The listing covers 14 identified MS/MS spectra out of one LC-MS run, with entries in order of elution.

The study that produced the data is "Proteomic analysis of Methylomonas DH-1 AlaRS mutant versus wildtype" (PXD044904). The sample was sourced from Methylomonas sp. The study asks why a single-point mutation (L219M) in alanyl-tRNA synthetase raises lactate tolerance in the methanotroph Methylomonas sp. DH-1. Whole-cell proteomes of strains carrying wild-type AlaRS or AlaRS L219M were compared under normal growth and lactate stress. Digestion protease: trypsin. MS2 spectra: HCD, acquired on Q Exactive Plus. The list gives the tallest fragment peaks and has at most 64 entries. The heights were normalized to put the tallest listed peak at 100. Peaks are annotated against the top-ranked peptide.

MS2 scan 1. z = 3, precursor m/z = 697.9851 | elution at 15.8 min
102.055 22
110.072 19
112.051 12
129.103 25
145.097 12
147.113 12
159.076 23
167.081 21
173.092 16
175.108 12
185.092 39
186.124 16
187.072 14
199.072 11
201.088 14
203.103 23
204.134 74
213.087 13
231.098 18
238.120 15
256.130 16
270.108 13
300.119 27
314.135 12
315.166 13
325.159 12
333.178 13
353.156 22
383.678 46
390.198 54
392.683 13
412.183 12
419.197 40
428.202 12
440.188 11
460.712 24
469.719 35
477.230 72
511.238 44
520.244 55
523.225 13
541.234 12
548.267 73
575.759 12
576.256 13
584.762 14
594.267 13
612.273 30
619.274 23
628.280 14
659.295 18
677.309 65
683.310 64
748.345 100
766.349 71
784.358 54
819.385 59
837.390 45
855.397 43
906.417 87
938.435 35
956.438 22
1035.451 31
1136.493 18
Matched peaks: y1+ +K = 147.113, y2+ +G = 204.134, y3+ +E = 333.178, y4+ +G = 390.198, y5+ +S = 477.230, y6+ +A = 548.267, y7+ +E = 677.309, y8+ +A = 748.345, y9+ +A = 819.385, y10+ +S = 906.417, y11+ +E = 1035.451, y13++ +TT = 619.274, b4+ = 353.156, b5+ +S = 440.188, b6+ +T = 541.234, b7+ +A = 612.273, b8+ +A = 683.310, b9+ +T = 784.358, b9++ = 392.683, b10+ +A = 855.397, b10++ = 428.202, b11+ +T = 956.438, y1-H2O+ = 129.103, y2-H2O+ = 186.124, y3-H2O+ = 315.166, y7-H2O+ = 659.295, b6-H2O+ = 523.225, b7-H2O+ = 594.267, b9-H2O+ = 766.349, b9-H2O++ = 383.678, b10-H2O+ = 837.390, b10-H2O++ = 419.197, b11-H2O+ = 938.435, b11-H2O++ = 469.719, b12-H2O++ = 520.244, b13-H2O++ = 584.762, b14-H2O++ = 628.280, a4+ = 325.159, internal-TA-CO = 145.097, internal-SA = 159.076, internal-TA = 173.092, internal-TT-CO = 175.108, internal-TT-H2O = 185.092, internal-GE = 187.072, internal-AE = 201.088, internal-TT = 203.103, internal-TE-H2O = 213.087, internal-TE = 231.098, imm E = 102.055, imm H = 110.072
Best hit: SGAHSTAATATTESAAEASGEGK (confidence 99%)
Explained intensity: 87%
Cleavages seen: 19 of 22
Order not shown by the fragments: S1-H4

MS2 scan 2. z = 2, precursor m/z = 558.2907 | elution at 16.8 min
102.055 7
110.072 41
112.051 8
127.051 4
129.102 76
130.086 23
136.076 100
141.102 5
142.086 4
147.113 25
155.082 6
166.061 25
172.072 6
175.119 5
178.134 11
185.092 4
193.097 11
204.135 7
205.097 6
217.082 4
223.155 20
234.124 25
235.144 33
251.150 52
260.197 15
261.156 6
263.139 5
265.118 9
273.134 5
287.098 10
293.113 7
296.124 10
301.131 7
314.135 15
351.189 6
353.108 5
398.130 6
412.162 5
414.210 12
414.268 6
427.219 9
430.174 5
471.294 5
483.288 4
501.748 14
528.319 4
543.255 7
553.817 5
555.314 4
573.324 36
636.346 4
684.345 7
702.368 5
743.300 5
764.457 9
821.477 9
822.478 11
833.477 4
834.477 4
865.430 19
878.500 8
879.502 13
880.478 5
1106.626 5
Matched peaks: y1+ +K = 147.113, y2+ +L = 260.197, y5+ +PSE = 573.324, y6+ +E = 702.368, y7+ +Y = 865.430, y8++ +H = 501.748, b2+ +LH = 251.150, b3+ +Y = 414.210, b4+ +E = 543.255, y1-H2O+ = 129.102, y1-NH3+ = 130.086, y5-H2O+ = 555.314, a2+ = 223.155, internal-PS = 185.092, internal-SE = 217.082, internal-YE-CO = 265.118, internal-HY-CO = 273.134, internal-YE = 293.113, internal-EPS-H2O = 296.124, internal-HY = 301.131, internal-EPS = 314.135, internal-HYE-H2O = 412.162, internal-PSEL = 427.219, internal-HYE = 430.174, imm E = 102.055, imm H = 110.072, imm Y = 136.076
Best hit: LHYEPSELK (confidence 99%)
Explained intensity: 64%
Cleavages seen: 6 of 8
Order not shown by the fragments: P5-E7

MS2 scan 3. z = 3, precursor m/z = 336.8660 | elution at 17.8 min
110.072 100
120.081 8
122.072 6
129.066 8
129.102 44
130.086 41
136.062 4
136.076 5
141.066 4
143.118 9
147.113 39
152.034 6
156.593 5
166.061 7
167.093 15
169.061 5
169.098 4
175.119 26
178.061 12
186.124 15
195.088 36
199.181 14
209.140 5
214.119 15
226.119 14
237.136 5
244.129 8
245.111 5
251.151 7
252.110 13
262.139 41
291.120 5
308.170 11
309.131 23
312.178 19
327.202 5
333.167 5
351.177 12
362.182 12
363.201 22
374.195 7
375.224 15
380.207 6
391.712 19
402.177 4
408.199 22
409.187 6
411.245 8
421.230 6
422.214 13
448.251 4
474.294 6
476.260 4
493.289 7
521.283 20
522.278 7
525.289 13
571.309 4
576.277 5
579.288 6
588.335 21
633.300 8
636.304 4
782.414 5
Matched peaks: y1+ +K = 147.113, y2+ +D = 262.139, y3+ +I = 375.224, y4+ +V = 474.294, y5+ +N = 588.335, y6++ +H = 363.201, y7+ +G = 782.414, y7++ = 391.712, y8++ +L = 448.251, y1-H2O+ = 129.102, y1-NH3+ = 130.086, y2-H2O+ = 244.129, y2-NH3+ = 245.111, y5-NH3+ = 571.309, a2+ = 199.181, internal-GH-CO = 167.093, internal-NV-CO = 186.124, internal-GH = 195.088, internal-NV = 214.119, internal-HN = 252.110, internal-LGH = 308.170, internal-GHN = 309.131, internal-NVI = 327.202, internal-HNV = 351.177, internal-GHNV = 408.199, internal-LGHN = 422.214, imm H = 110.072
Best hit: ILGHNVIDK (confidence 99%)
Explained intensity: 66%
Cleavages seen: 8 of 8
Source protein: DNA-directed RNA polymerase subunit beta (rpoB, A0A291INM5)
Order not shown by the fragments: none

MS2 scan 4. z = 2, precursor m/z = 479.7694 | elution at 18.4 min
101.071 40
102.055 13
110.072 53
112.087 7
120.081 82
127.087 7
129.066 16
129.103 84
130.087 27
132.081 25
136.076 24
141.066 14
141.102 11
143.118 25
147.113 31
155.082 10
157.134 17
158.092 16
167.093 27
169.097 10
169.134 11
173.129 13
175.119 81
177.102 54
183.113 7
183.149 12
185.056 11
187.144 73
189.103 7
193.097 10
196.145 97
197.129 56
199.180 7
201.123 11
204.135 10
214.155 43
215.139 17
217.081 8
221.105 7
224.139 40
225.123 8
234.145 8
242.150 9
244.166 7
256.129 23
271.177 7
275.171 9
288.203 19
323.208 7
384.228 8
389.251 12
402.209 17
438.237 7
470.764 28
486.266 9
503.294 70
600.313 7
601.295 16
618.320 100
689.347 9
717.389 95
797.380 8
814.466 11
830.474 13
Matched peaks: y1+ +R = 175.119, y2+ +L = 288.203, y3+ +T = 389.251, y4+ +N = 503.294, y5+ +D = 618.320, y6+ +V = 717.389, y7+ +L = 830.474, b2+ +QL = 242.150, y1-NH3+ = 158.092, y2-NH3+ = 271.177, y4-NH3+ = 486.266, y5-H2O+ = 600.313, y5-NH3+ = 601.295, b2-H2O+ = 224.139, b2-NH3+ = 225.123, b3-H2O+ = 323.208, b4-H2O+ = 438.237, a1+ = 101.071, a2+ = 214.155, precursor-H2O++ = 470.764, imm R-NH3 = 112.087
Best hit: QLVDNTLR (confidence 99%)
Explained intensity: 39%
Cleavages seen: 7 of 7
Order not shown by the fragments: none

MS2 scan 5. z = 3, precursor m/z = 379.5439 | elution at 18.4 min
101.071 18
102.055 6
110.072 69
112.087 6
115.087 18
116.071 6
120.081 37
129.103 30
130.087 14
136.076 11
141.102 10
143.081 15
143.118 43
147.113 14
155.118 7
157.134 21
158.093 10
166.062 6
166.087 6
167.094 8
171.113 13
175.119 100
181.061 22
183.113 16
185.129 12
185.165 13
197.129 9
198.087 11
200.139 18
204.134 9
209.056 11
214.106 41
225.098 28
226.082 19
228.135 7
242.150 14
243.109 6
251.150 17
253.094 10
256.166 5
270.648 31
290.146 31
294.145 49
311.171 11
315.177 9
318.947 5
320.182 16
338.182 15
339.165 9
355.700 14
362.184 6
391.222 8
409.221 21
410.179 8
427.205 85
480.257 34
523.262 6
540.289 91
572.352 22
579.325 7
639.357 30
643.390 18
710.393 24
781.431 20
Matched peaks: y1+ +R = 175.119, y2+ +D = 290.146, y3+ +H = 427.205, y3++ = 214.106, y4+ +L = 540.289, y4++ = 270.648, y5+ +V = 639.357, y5++ = 320.182, y6+ +A = 710.393, y6++ = 355.700, y7+ +A = 781.431, y7++ = 391.222, b2+ +QN = 243.109, y1-NH3+ = 158.093, y3-NH3+ = 410.179, y4-NH3+ = 523.262, b2-H2O+ = 225.098, b2-NH3+ = 226.082, b3-H2O+ = 338.182, b3-NH3+ = 339.165, b4-H2O+ = 409.221, b5-H2O+ = 480.257, b6-H2O+ = 579.325, a1+ = 101.071, internal-AA-CO = 115.087, internal-AA = 143.081, internal-AV-CO = 143.118, internal-IA-CO = 157.134, internal-AV = 171.113, internal-IA = 185.129, internal-NI-CO = 200.139, internal-NI = 228.135, internal-AAV = 242.150, internal-LH = 251.150, internal-HD = 253.094, internal-IAA = 256.166, imm H = 110.072, imm R-NH3 = 112.087
Best hit: QNIAAVLHDR (confidence 99%)
Explained intensity: 72%
Cleavages seen: 8 of 9
Source protein: Phosphoribosylformylglycinamidine synthase (purL, A0A177N5M1)
Order not shown by the fragments: Q1-N2

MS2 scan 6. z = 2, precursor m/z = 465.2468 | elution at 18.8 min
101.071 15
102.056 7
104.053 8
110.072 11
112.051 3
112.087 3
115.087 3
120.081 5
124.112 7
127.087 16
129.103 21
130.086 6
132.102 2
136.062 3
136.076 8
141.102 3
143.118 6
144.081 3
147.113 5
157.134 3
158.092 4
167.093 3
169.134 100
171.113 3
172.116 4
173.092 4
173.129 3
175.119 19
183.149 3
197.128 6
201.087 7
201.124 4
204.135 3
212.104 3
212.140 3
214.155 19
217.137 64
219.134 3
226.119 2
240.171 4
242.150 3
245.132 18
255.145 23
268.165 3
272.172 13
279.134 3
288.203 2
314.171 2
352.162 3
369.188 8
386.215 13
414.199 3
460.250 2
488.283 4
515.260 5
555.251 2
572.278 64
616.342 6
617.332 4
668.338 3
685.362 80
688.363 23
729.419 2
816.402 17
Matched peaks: y1+ +R = 175.119, y2+ +P = 272.172, y3+ +N = 386.215, y4+ +E = 515.260, y5+ +G = 572.278, y6+ +I = 685.362, y7+ +M = 816.402, b2+ +LM = 245.132, y1-NH3+ = 158.092, y2-NH3+ = 255.145, y3-NH3+ = 369.188, y5-NH3+ = 555.251, y6-NH3+ = 668.338, a2+ = 217.137, internal-IG-CO = 143.118, internal-IG = 171.113, internal-NP = 212.104, internal-IGEN = 414.199, imm E = 102.056, imm M = 104.053, imm R-NH3 = 112.087
Best hit: LMIGENPR (confidence 99%)
Explained intensity: 52%
Cleavages seen: 7 of 7
Order not shown by the fragments: none

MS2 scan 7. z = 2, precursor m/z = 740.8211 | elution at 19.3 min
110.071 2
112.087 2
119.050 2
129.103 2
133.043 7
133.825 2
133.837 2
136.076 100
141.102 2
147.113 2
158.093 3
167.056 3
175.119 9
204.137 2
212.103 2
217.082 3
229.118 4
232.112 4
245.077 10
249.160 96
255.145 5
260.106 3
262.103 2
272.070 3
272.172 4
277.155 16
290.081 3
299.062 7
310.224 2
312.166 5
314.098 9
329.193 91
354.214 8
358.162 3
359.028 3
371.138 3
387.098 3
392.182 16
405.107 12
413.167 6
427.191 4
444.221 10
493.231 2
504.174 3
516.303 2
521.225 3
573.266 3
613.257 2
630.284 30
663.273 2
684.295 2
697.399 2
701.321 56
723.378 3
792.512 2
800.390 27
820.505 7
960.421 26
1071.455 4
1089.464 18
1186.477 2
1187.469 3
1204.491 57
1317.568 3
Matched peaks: y1+ +R = 175.119, y2+ +P = 272.172, y3+ +G = 329.193, y4+ +D = 444.221, y5+ +E = 573.266, y6+ +G = 630.284, y7+ +A = 701.321, y8+ +V = 800.390, y9+ +C[Carbamidomethyl] = 960.421, y10+ +E = 1089.464, y11+ +D = 1204.491, y12+ +I = 1317.568, b2+ +YI = 277.155, b3+ +D = 392.182, b4+ +E = 521.225, y1-NH3+ = 158.093, y2-NH3+ = 255.145, y3-NH3+ = 312.166, y4-NH3+ = 427.191, y6-NH3+ = 613.257, y7-NH3+ = 684.295, y10-H2O+ = 1071.455, y11-H2O+ = 1186.477, y11-NH3+ = 1187.469, a2+ = 249.160, a4+ = 493.231, internal-DE-CO = 217.082, internal-ID = 229.118, internal-C[Carbamidomethyl]V-CO = 232.112, internal-DE = 245.077, internal-C[Carbamidomethyl]V = 260.106, internal-EC[Carbamidomethyl]-H2O = 272.070, internal-EC[Carbamidomethyl] = 290.081, internal-IDE = 358.162, internal-DEC[Carbamidomethyl]-H2O = 387.098, internal-DEC[Carbamidomethyl] = 405.107, internal-DEC[Carbamidomethyl]V = 504.174, imm R-NH3 = 112.087, imm C(cam) = 133.043, imm Y = 136.076
Best hit: YIDEC[Carbamidomethyl]VAGEDGPR (confidence 99%)
Explained intensity: 89%
Cleavages seen: 12 of 12
Source protein: Fructose-1,6-bisphosphatase class 1 (fbp, A0A177NAV6)
Order not shown by the fragments: none

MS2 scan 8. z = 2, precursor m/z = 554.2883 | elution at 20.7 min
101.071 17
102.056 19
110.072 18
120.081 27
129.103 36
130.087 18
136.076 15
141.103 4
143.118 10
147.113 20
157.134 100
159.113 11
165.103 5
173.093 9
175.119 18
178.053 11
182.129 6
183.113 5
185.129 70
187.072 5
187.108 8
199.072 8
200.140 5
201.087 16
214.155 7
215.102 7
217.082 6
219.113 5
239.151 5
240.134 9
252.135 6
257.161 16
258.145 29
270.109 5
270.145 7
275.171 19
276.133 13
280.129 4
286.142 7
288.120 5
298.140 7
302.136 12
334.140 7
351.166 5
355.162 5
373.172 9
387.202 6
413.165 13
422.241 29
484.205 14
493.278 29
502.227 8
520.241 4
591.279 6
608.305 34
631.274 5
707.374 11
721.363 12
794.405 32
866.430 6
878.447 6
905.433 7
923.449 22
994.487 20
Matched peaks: y1+ +K = 147.113, y2+ +Q = 275.171, y3+ +F = 422.241, y4+ +A = 493.278, y5+ +D = 608.305, y6+ +V = 707.374, y7+ +S = 794.405, y8+ +E = 923.449, y9+ +A = 994.487, b2+ +LA = 185.129, y1-H2O+ = 129.103, y1-NH3+ = 130.087, y2-H2O+ = 257.161, y2-NH3+ = 258.145, y5-NH3+ = 591.279, y8-H2O+ = 905.433, a2+ = 157.134, internal-SV-CO = 159.113, internal-AE-CO = 173.093, internal-DA = 187.072, internal-SV = 187.108, internal-ES-H2O = 199.072, internal-AE = 201.087, internal-VD = 215.102, internal-ES = 217.082, internal-AF = 219.113, internal-AES-H2O = 270.109, internal-FQ = 276.133, internal-VDA = 286.142, internal-AES = 288.120, internal-SVD = 302.136, internal-DAF = 334.140, internal-SVDA = 373.172, imm Q = 101.071, imm E = 102.056, imm F = 120.081
Best hit: LAESVDAFQK (confidence 99%)
Explained intensity: 75%
Cleavages seen: 9 of 9
Order not shown by the fragments: none

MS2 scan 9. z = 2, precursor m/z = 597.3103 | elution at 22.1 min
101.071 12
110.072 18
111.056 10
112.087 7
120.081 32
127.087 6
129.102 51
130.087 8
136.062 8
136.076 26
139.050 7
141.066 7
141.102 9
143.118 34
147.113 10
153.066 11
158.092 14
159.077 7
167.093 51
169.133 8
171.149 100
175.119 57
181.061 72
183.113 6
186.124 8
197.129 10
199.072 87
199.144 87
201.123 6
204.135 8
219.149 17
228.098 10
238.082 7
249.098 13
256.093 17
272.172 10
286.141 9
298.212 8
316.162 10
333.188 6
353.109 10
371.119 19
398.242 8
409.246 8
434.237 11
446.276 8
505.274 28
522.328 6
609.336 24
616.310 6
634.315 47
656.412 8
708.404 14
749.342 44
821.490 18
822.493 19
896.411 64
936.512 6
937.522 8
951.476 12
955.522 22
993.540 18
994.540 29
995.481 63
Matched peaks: y1+ +R = 175.119, y4+ +GTT = 434.237, y5+ +A = 505.274, y6+ +E = 634.315, y7+ +D = 749.342, y8+ +F = 896.411, y9+ +V = 995.481, b2+ +VV = 199.144, b3+ +V = 298.212, y1-NH3+ = 158.092, y6-H2O+ = 616.310, a2+ = 171.149, internal-GT-H2O = 141.066, internal-GT = 159.077, imm R-NH3 = 112.087, imm F = 120.081
Best hit: VVVFDEAGTTR (confidence 98%)
Explained intensity: 42%
Cleavages seen: 7 of 10
Order not shown by the fragments: G8-T10

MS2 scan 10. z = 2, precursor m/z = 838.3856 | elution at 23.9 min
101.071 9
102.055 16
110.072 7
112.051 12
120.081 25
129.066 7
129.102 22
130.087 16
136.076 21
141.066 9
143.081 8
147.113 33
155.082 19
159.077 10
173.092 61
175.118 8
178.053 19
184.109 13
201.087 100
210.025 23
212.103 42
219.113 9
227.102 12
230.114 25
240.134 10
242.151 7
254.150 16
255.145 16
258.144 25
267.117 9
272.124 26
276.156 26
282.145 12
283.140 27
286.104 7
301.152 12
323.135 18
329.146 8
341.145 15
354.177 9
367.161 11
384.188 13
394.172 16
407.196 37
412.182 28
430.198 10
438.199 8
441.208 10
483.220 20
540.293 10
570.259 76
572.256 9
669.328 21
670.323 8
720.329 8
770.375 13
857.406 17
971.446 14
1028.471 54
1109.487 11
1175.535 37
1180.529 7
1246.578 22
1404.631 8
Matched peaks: y1+ +K = 147.113, y2+ +E = 276.156, y3+ +M = 407.196, y4+ +Y = 570.259, y5+ +V = 669.328, y6+ +T = 770.375, y7+ +S = 857.406, y8+ +N = 971.446, y9+ +G = 1028.471, y10+ +F = 1175.535, y11+ +A = 1246.578, b2+ +AE = 201.087, b3+ +A = 272.124, b4+ +G = 329.146, b5+ +T = 430.198, y1-H2O+ = 129.102, y1-NH3+ = 130.087, y2-H2O+ = 258.144, b5-H2O+ = 412.182, b6-H2O+ = 483.220, a2+ = 173.092, a4+ = 301.152, internal-AG-CO = 101.071, internal-AG = 129.066, internal-GT-H2O = 141.066, internal-GT = 159.077, internal-AGT-H2O = 212.103, internal-AF = 219.113, internal-AGT = 230.114, imm E = 102.055, imm F = 120.081, imm Y = 136.076
Best hit: AEAGTAFGNSTVYMEK (confidence 99%)
Explained intensity: 69%
Cleavages seen: 14 of 15
Order not shown by the fragments: A1-E2

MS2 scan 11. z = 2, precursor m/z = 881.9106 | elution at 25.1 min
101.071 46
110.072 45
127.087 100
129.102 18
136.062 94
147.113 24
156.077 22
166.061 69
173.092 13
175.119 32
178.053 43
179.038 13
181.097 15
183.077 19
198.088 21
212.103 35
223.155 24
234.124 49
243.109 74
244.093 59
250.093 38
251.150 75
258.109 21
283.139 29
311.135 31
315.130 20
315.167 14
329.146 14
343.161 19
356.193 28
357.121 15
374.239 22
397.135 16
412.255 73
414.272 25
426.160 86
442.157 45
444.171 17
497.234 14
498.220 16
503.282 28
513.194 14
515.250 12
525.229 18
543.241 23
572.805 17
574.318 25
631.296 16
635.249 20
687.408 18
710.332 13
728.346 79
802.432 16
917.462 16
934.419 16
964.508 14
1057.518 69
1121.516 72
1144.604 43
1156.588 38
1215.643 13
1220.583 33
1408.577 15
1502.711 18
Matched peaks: y1+ +K = 147.113, y3+ +QV = 374.239, y4+ +E = 503.282, y5+ +A = 574.318, y6+ +L = 687.408, y7+ +D = 802.432, y8+ +D = 917.462, y10+ +GM[Oxidation] = 1121.516, y11+ +V = 1220.583, b3+ +EAG = 258.109, b4+ +A = 329.146, b5+ +D = 444.171, b6+ +V = 543.241, y1-H2O+ = 129.102, y10-CH4SO+ = 1057.518, y11-CH4SO+ = 1156.588, b2-H2O+ = 183.077, b4-H2O+ = 311.135, b5-H2O+ = 426.160, b6-H2O+ = 525.229, a2+ = 173.092, a6+ = 515.250, internal-GAD = 244.093, internal-AGAD = 315.130, internal-GADV = 343.161, imm Q = 101.071
Best hit: EAGADVVGM[Oxidation]DDLAEQVK (confidence 99%)
Explained intensity: 37%
Cleavages seen: 12 of 16
Source protein: Large ribosomal subunit protein uL1 (rplA, A0A177NTW7)
Order not shown by the fragments: E1-G3, G8-M9, Q15-V16

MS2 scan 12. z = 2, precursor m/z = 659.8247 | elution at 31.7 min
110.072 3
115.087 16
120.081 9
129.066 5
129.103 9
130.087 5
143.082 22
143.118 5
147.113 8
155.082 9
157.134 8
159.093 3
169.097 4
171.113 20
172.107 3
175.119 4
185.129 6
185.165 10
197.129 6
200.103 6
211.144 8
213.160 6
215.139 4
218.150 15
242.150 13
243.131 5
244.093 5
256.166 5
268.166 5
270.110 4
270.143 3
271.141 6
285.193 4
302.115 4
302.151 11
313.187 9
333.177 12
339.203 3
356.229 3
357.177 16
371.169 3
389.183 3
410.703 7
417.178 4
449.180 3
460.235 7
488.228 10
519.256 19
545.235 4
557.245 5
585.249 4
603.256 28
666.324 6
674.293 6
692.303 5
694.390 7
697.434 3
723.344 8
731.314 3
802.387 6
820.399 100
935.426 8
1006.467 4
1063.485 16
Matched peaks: y1+ +K = 147.113, y2+ +A = 218.150, y3+ +D = 333.177, y4+ +W = 519.256, y5+ +F = 666.324, y6+ +G = 723.344, y7+ +P = 820.399, y7++ = 410.703, y8+ +D = 935.426, y9+ +A = 1006.467, y10+ +G = 1063.485, b2+ +AA = 143.082, b3+ +L = 256.166, b4+ +G = 313.187, y1-H2O+ = 129.103, y1-NH3+ = 130.087, y7-H2O+ = 802.387, a2+ = 115.087, a4+ = 285.193, internal-GA = 129.066, internal-LG-CO = 143.118, internal-PG = 155.082, internal-AL-CO = 157.134, internal-LG = 171.113, internal-AL = 185.129, internal-ALG = 242.150, internal-GAD = 244.093, internal-DPG = 270.110, internal-WD = 302.115, internal-PGF = 302.151, internal-LGAD = 357.177, internal-DPGF = 417.178, internal-FWD = 449.180, internal-PGFW = 488.228, internal-PGFWD = 603.256, internal-PGFWDA = 674.293, imm F = 120.081, imm W = 159.093
Best hit: AALGADPGFWDAK (confidence 99%)
Explained intensity: 79%
Cleavages seen: 11 of 12
Order not shown by the fragments: none

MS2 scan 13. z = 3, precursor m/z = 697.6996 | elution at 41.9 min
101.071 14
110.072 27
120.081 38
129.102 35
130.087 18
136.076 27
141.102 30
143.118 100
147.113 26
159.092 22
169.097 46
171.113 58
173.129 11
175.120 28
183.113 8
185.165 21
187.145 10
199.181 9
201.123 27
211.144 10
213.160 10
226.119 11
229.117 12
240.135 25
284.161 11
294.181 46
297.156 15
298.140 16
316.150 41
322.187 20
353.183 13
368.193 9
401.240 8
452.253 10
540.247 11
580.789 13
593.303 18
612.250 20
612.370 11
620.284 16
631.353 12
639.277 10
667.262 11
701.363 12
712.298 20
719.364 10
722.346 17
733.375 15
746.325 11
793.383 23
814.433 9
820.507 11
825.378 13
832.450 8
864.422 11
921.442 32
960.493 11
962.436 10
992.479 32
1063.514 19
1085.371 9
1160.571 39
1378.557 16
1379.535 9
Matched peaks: y1+ +R = 175.120, y2+ +F = 322.187, y3++ +E = 226.119, y5+ +AA = 593.303, y5++ = 297.156, y6+ +E = 722.346, y7+ +A = 793.383, y8+ +A = 864.422, y9+ +G = 921.442, y10+ +A = 992.479, y11+ +A = 1063.514, y12+ +P = 1160.571, y12++ = 580.789, b6+ = 719.364, b7+ +L = 832.450, b3-NH3+ = 353.183, b4-NH3+ = 452.253, b6-H2O+ = 701.363, a1+ = 101.071, internal-PAA = 240.135, internal-PAAGA = 368.193, imm F = 120.081, imm Y = 136.076
Best hit: QQLVSYLVPAAGAAEAAEFR (confidence 99%)
Explained intensity: 35%
Cleavages seen: 13 of 19
Order not shown by the fragments: Q1-Y6

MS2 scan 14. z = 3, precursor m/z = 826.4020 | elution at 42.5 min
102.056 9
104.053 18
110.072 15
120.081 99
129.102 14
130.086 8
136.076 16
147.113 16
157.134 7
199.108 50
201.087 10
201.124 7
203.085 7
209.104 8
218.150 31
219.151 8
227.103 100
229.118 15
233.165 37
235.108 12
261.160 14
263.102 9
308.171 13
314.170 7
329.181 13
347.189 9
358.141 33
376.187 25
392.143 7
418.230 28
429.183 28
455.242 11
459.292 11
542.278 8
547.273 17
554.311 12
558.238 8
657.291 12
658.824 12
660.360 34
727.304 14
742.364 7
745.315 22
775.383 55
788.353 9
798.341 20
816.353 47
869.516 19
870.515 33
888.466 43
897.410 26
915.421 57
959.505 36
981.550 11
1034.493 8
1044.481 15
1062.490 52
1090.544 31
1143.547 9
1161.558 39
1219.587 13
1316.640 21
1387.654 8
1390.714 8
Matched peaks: y1+ +K = 147.113, y2+ +A = 218.150, y3+ +E = 347.189, y4+ +A = 418.230, y5+ +E = 547.273, y6+ +L = 660.360, y7+ +D = 775.383, y8+ +I = 888.466, y9+ +A = 959.505, y10+ +M = 1090.544, y11+ +E = 1219.587, y12+ +P = 1316.640, y12++ = 658.824, b6+ = 745.315, b7+ +A = 816.353, b8+ +V = 915.421, b9+ +F = 1062.490, b10+ +V = 1161.558, b12+ +PE = 1387.654, y1-H2O+ = 129.102, y1-NH3+ = 130.086, y2-NH3+ = 201.124, y3-H2O+ = 329.181, b6-H2O+ = 727.304, b7-H2O+ = 798.341, b8-H2O+ = 897.410, b9-H2O+ = 1044.481, b10-H2O+ = 1143.547, a1+ = 102.056, a7+ = 788.353, a9+ = 1034.493, internal-PE-CO = 199.108, internal-EA = 201.087, internal-MA = 203.085, internal-HA = 209.104, internal-PE = 227.103, internal-EV = 229.118, internal-VHA = 308.171, internal-LEA = 314.170, internal-PEM = 358.141, internal-PEMA = 429.183, internal-HAVF = 455.242, internal-PEMAID = 657.291, imm M = 104.053, imm H = 110.072, imm F = 120.081, imm Y = 136.076
Best hit: ESYEVHAVFVPEMAIDLEAEAK (confidence 99%)
Explained intensity: 83%
Cleavages seen: 16 of 21
Order not shown by the fragments: E1-H6